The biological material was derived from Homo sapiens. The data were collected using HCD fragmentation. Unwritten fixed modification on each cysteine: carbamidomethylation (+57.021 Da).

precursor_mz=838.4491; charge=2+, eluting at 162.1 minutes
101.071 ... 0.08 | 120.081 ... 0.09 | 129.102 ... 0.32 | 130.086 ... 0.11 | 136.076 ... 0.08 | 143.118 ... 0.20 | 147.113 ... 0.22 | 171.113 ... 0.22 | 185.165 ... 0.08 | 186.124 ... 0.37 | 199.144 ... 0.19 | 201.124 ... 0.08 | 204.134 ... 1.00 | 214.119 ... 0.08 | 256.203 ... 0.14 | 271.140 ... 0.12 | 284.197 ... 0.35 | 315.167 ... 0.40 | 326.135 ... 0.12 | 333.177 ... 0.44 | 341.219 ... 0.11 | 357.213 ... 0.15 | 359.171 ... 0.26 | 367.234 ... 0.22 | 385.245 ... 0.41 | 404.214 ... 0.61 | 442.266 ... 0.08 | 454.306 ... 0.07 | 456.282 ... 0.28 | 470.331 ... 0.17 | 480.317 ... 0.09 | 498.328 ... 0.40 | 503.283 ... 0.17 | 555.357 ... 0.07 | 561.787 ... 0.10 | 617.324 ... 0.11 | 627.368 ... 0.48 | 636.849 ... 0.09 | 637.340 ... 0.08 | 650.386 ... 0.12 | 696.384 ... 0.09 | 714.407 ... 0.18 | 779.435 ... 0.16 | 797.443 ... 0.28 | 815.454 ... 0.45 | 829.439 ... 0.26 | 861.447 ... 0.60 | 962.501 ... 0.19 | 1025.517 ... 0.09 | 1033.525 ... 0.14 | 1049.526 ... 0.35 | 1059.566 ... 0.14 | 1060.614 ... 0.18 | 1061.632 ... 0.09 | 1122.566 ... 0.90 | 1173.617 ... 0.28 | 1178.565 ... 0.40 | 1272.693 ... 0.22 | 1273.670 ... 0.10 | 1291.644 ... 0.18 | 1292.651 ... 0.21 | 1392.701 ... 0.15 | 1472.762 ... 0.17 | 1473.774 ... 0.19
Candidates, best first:
1. [Acetyl]-KLTIESTPFNVAEGK (prob. 0.99)
Modifications: acetylation on the N-terminus
Formula: C75H122N18O25
Precursor mass error: +0.5 ppm
Bond coverage: 13 of 14
Measured neutral mass: 1674.884 Da
Peaks accounted for: 120.081: immonium F, 129.102: y1-H2O, 130.086: y1-NH3, 143.118: a1, 147.113: y1, 171.113: b1, 186.124: y2-H2O, 204.134: y2, 214.119: internal NV, 256.203: a2, 284.197: b2, 315.167: y3-H2O, 333.177: y3, 359.171: internal PFN, 367.234: b3-H2O, 385.245: b3, 404.214: y4, 470.331: a4, 480.317: b4-H2O, 498.328: b4, 503.283: y5, 617.324: y6, 627.368: b5, 636.849: b11^2, 714.407: b6, 797.443: b7-H2O, 815.454: b7, 829.439: parent-H2O^2, 861.447: y8, 962.501: y9, 1049.526: y10, 1059.566: b9, 1173.617: b10, 1178.565: y11, 1272.693: b11, 1291.644: y12, 1292.651: y12 M+1, 1392.701: y13, 1472.762: b13, 1473.774: b13 M+1